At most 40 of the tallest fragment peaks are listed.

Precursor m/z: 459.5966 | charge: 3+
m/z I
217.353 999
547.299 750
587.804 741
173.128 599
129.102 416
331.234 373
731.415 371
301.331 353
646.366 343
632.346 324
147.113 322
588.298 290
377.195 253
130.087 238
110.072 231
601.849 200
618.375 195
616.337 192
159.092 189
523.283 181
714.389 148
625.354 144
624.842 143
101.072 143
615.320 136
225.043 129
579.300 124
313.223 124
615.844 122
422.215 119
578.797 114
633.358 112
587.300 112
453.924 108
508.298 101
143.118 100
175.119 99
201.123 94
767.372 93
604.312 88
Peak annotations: 101.072: imm Q | 129.102: y1-H2O | 130.087: y1-NH3 | 147.113: y1 | 377.195: b3 | 453.924: prec-NH3 3+ | 508.298: b9 2+ | 547.299: b5 | 615.320: y5-NH3 | 615.844: b11 2+ | 618.375: a6 | 632.346: y5 | 646.366: b6 | 714.389: y6-NH3 | 731.415: y6
Likeliest peptide: RGYIGVVNRSQK (0.99)
Formula: C59H101N21O17 | Theoretical neutral mass: 1375.7684 Da | Precursor mass error: -0.3 ppm | Explained intensity: 40% | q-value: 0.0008

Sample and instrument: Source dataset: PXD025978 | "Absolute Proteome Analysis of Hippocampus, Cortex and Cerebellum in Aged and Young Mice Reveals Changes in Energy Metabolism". The sample derives from Mus musculus. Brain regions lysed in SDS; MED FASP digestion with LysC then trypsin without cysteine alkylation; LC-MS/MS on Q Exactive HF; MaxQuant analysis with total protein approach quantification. The peptides come from proteins digested with trypsin. The instrument in this experiment was Q Exactive HF; ions were fragmented by HCD.